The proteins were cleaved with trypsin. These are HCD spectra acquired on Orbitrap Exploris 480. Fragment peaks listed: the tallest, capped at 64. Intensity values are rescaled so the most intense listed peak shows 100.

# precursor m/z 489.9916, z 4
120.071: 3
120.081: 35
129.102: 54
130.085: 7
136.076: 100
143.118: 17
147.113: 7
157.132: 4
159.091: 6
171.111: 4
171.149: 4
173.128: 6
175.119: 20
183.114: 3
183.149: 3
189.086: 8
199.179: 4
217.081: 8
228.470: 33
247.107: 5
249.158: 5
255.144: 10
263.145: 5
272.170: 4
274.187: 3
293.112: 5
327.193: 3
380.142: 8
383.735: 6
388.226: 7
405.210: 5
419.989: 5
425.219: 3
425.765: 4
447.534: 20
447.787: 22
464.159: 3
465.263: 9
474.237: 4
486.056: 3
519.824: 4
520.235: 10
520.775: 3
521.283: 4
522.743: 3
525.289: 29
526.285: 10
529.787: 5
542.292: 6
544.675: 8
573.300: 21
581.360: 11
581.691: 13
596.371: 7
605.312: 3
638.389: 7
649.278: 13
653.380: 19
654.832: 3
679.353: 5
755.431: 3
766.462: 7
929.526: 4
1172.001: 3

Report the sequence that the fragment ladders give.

In neutral form, the 4+ precursor at m/z 489.9916 has a mass of 1955.937 Da.

y ladder from the C-terminus, baseline water + proton = 19.018:
y1 175.119: +156.101 = R
y2 274.187: +99.068 = V
y3 388.226: +114.039 = N
y4 525.289: +137.063 = H
y5 653.380: +128.091 = K
y6 766.462: +113.082 = L/I
y7 929.526: +163.064 = Y
The gap from the last y ion to the whole peptide (MH+) is 1027.42, which corresponds to a gap (residues unknown)

b ladder, read from the N-terminal end, beginning with a proton (1.007):
b(n) 405.210: +404.203 = a gap (residues unknown)
b(n) 520.235: +115.025 = D
b(n) 649.278: +129.043 = E

Given the precursor mass, the b ion at 649.278 and the y ion at 929.526 break bonds that are 379.15 apart: a gap (residues unknown)

Sequence with mass gaps: <404.203>DE<379.15>YLKHNVR. Mass does not tell L from I, so L stands for either.

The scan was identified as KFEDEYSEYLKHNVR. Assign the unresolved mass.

The gap of 404.203 is KFE, calculated 404.206.
The gap of 379.15 is YSE, calculated 379.138.
Its calculated mass is 1955.938 Da, and the precursor gives 1955.937.

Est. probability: 0.99
Fragment ions: 136.076 = imm(Y), 120.081 = imm(F), 525.289 = y4, 573.300 = y9 2+, 175.119 = y1, 653.380 = y5, 649.278 = b5, 520.235 = b4, 465.263 = y7 2+, 217.081 = int(SE), 380.142 = int(EYS), 189.086 = int(SE-CO), 766.462 = y6, 388.226 = y3, 383.735 = y6 2+, 405.210 = b3, 529.787 = y8 2+, 293.112 = int(EY), 263.145 = y4 2+, 929.526 = y7, 327.193 = y5 2+, 274.187 = y2, 520.775 = y8-H2O 2+, 654.832 = y10 2+